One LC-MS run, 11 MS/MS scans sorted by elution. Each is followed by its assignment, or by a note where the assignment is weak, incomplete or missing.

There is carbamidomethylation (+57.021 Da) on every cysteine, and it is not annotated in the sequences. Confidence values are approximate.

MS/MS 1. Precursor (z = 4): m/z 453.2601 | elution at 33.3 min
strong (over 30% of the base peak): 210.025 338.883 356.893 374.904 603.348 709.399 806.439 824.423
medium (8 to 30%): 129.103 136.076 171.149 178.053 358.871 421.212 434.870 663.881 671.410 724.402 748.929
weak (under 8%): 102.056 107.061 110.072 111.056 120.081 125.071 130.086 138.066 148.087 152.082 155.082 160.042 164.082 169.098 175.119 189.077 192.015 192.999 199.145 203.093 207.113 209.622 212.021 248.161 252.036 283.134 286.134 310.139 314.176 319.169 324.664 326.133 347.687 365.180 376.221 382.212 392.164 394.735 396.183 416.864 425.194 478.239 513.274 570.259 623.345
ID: VVDGLARPVDGKGAVQTK (confidence 90%)
Modified residues: none
Measured neutral mass: 1809.011 Da
Fragment assignments: 248.161: y2 | 376.221: y3 | 603.348: y6 | 394.735: y8 2+ | 663.881: y13 2+ | 748.929: y15 2+ | 806.439: y16 2+ | 199.145: b2 | 314.176: b3 | 129.103: y1-H2O | 130.086: y1-NH3 | 709.399: b15-NH3 2+ | 171.149: a2

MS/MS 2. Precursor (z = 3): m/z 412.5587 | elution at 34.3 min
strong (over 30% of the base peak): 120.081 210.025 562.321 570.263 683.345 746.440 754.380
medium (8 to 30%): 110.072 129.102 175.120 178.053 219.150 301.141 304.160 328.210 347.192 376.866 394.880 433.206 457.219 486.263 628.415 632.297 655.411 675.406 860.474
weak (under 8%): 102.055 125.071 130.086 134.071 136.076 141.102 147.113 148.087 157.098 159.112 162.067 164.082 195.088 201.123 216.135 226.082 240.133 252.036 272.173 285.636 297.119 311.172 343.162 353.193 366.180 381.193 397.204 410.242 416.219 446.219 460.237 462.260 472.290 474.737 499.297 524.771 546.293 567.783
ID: FVENALSKAEK (confidence 99%)
Modified residues: none
Measured neutral mass: 1234.654 Da
Fragment assignments: 147.113: y1 | 347.192: y3 | 562.321: y5 | 675.406: y6 | 746.440: y7 | 860.474: y8 | 129.102: y1-H2O | 130.086: y1-NH3 | 486.263: y9-H2O 2+ | 219.150: a2 | 343.162: int VEN | 102.055: E immonium | 120.081: F immonium

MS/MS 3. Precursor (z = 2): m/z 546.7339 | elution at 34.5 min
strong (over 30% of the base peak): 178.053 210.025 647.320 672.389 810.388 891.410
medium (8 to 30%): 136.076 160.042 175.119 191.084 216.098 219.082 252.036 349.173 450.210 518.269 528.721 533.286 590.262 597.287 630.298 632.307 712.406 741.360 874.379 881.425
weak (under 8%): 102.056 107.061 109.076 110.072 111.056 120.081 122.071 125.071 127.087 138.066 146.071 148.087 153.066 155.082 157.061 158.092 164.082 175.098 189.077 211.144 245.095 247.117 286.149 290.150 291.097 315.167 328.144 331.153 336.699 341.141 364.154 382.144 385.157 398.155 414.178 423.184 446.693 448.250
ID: M[+15.9949]AYNFM[+15.9949]QR (confidence 90%)
Modified residues: oxidation on M1 and oxidation on M6
Measured neutral mass: 1091.453 Da
Fragment assignments: 175.119: y1 | 450.210: y3 | 597.287: y4 | 874.379: y6 | 219.082: b2 | 382.144: b3 | 158.092: y1-NH3 | 286.149: y2-NH3 | 533.286: y4-CH4SO | 810.388: y6-CH4SO | 881.425: y7-CH4SO | 155.082: b2-CH4SO | 191.084: a2 | 120.081: F immonium | 136.076: Y immonium

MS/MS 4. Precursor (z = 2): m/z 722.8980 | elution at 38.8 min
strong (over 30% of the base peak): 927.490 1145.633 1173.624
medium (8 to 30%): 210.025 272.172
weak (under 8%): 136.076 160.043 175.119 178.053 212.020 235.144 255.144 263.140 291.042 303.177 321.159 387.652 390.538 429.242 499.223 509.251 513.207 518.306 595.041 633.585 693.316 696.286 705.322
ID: YVVRPSSGVVEPR (confidence 90%)
Modified residues: none
Measured neutral mass: 1443.781 Da
Fragment assignments: 175.119: y1 | 272.172: y2 | 927.490: y9 | 263.140: b2 | 518.306: b4 | 1173.624: b11 | 255.144: y2-NH3 | 235.144: a2 | 1145.633: a11 | 136.076: Y immonium

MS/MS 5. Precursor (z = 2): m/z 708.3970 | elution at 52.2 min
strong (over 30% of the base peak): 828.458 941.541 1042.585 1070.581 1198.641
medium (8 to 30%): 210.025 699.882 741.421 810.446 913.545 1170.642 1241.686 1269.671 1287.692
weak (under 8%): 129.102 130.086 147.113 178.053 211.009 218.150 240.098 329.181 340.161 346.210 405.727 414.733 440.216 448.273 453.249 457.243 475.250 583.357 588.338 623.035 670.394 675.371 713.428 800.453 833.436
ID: ARELLSASLEQAK (confidence 99%)
Modified residues: none
Measured neutral mass: 1414.779 Da
Fragment assignments: 147.113: y1 | 218.150: y2 | 346.210: y3 | 475.250: y4 | 588.338: y5 | 675.371: y6 | 833.436: y8 | 583.357: b5 | 670.394: b6 | 741.421: b7 | 828.458: b8 | 414.733: b8 2+ | 941.541: b9 | 1070.581: b10 | 1198.641: b11 | 1269.671: b12 | 129.102: y1-H2O | 130.086: y1-NH3 | 329.181: y3-NH3 | 457.243: y4-H2O | 1042.585: y10-NH3 | 1170.642: y11-H2O | 340.161: b3-NH3 | 453.249: b4-NH3 | 810.446: b8-H2O | 405.727: b8-H2O 2+ | 713.428: a7 | 913.545: a9 | 1241.686: a12 | 699.882: precursor-NH3 2+

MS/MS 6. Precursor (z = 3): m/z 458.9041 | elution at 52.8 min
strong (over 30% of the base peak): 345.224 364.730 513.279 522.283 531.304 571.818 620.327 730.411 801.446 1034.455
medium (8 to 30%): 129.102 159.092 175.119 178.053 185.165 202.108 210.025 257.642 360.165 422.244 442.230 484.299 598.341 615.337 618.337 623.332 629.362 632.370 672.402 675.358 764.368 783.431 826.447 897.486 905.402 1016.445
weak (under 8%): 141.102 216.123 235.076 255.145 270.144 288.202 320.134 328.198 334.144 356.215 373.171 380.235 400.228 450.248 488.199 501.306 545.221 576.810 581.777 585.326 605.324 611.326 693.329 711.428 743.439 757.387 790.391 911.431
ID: LVKEDDGSWGLR (confidence 99%)
Modified residues: none
Measured neutral mass: 1373.690 Da
Fragment assignments: 175.119: y1 | 288.202: y2 | 345.224: y3 | 531.304: y4 | 618.337: y5 | 675.358: y6 | 790.391: y7 | 905.402: y8 | 1034.455: y9 | 581.777: y10 2+ | 585.326: b5 | 328.198: y3-NH3 | 257.642: y4-NH3 2+ | 1016.445: y9-H2O | 185.165: a2 | 373.171: int KED | 488.199: int KEDD | 159.092: W immonium

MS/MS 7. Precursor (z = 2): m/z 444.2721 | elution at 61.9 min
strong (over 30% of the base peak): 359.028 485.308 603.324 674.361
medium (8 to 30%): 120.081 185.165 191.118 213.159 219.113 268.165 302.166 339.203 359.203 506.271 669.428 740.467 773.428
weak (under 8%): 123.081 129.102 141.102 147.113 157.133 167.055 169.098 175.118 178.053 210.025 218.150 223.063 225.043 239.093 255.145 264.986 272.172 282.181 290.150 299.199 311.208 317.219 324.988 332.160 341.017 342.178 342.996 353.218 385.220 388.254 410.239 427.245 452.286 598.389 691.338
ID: FAAIPAVAK (confidence 99%)
Modified residues: none
Measured neutral mass: 886.530 Da
Fragment assignments: 147.113: y1 | 218.150: y2 | 317.219: y3 | 388.254: y4 | 485.308: y5 | 598.389: y6 | 669.428: y7 | 740.467: y8 | 219.113: b2 | 290.150: b3 | 129.102: y1-H2O | 385.220: b4-H2O | 191.118: a2 | 268.165: int PAV | 282.181: int AIP | 339.203: int PAVA | 353.218: int AAIP | 120.081: F immonium
Looks chimeric with: LVAPFSPR, charge 2, m/z 443.76; its peaks: 175.118: y1 | 213.159: b2 | 272.172: y2 | 359.203: y3 | 506.271: y4 | 603.324: y5 | 674.361: y6 | 773.428: y7

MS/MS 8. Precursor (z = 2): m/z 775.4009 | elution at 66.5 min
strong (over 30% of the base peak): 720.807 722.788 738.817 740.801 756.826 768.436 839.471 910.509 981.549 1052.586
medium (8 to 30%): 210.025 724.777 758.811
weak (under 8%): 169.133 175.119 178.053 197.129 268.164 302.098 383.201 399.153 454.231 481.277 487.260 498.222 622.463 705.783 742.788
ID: DADPVAAAAPLASPQR (confidence 99%)
Modified residues: none
Measured neutral mass: 1548.787 Da
Fragment assignments: 175.119: y1 | 487.260: y4 | 768.436: y7 | 839.471: y8 | 910.509: y9 | 981.549: y10 | 1052.586: y11 | 302.098: b3 | 399.153: b4 | 498.222: b5 | 383.201: y3-NH3 | 169.133: int PV-CO | 197.129: int PV | 268.164: int PVA | 481.277: int PVAAAA

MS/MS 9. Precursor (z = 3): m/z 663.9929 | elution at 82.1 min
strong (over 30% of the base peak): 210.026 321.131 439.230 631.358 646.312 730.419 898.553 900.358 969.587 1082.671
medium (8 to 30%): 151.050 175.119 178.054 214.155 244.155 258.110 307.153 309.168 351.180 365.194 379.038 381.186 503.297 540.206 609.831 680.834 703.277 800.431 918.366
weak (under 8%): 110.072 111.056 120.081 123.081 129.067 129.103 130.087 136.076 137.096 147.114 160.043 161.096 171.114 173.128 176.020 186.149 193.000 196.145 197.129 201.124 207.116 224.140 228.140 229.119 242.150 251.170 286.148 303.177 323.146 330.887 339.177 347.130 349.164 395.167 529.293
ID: [+42.0106]-SSDAHYQSAASLVQTVQR (confidence 90%)
Modified residues: acetylation on the N-terminus
Measured neutral mass: 1988.957 Da
Fragment assignments: 175.119: y1 | 303.177: y2 | 503.297: y4 | 631.358: y5 | 730.419: y6 | 540.206: b5 | 703.277: b6 | 918.366: b8 | 286.148: y2-NH3 | 900.358: b8-H2O | 110.072: H immonium | 136.076: Y immonium

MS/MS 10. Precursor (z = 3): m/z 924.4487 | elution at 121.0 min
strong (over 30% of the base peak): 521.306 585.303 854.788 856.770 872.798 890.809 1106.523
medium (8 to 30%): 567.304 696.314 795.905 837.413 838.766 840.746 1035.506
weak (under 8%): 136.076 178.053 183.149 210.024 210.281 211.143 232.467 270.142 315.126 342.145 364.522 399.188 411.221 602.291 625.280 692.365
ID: APTEPEAPLEAPLLNEAENAEPPM[+15.9949]PK (confidence 90%)
Modified residues: oxidation on M24
Measured neutral mass: 2770.324 Da
Fragment assignments: 585.303: y5 | 270.142: b3 | 399.188: b4 | 625.280: b6 | 696.314: b7 | 1035.506: b10 | 1106.523: b11 | 521.306: y5-CH4SO | 315.126: int NEA | 342.145: int PPM[+15.9949] | 411.221: int EAPL

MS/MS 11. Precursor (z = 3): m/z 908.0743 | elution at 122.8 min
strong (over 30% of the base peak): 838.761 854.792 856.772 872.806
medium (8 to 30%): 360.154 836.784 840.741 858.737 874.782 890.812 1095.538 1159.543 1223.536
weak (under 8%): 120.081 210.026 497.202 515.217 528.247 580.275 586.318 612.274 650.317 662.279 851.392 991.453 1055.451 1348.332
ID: QTGTSGFINSFPFDPAGM[+15.9949]NSPSM[+15.9949]ATK (confidence 60%)
Measured neutral mass: 2721.201 Da
Fragment assignments: 650.317: y6 | 851.392: y8 | 1055.451: y10 | 1223.536: y12 | 612.274: y12 2+ | 586.318: y6-CH4SO | 991.453: y10-CH4SO | 1159.543: y12-CH4SO | 580.275: y12-CH4SO 2+ | 662.279: b7-NH3 | 120.081: F immonium

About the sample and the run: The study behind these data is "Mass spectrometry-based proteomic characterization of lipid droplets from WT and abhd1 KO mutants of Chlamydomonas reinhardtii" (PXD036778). This one is from Chlamydomonas reinhardtii. Lipid droplets isolated by sucrose gradient flotation from French-press lysed N-starved cells, detergent and salt washed, trypsin digested, nanoLC-MS/MS on Q Exactive HF, label-free. The sample: material: isolated lipid droplets; treatment: nitrogen starvation; genotype: wild type. Digestion enzyme: trypsin. Analysis was carried out on Q Exactive HF.